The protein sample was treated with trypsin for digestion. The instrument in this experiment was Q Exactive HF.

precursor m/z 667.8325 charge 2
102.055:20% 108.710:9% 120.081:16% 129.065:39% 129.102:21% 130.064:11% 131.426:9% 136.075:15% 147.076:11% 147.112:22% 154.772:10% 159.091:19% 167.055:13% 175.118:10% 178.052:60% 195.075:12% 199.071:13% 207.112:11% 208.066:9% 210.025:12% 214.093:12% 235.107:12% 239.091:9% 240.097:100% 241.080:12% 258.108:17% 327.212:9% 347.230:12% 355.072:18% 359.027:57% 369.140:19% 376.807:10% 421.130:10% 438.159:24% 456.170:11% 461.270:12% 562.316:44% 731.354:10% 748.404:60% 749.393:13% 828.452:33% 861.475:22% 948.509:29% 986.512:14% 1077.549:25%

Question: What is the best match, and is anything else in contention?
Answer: EQESLWTNTVK - 99%

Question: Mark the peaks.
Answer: 102.055 a1+, 129.102 y1-H2O+, 147.112 y1+, 159.091 Imm-W, 240.097 b2-H2O+, 241.080 b2-NH3+, 258.108 b2+, 347.230 y3+, 369.140 b3-H2O+, 456.170 b4-H2O+, 461.270 y4+, 562.316 y5+, 748.404 y6+, 861.475 y7+, 948.509 y8+, 1077.549 y9+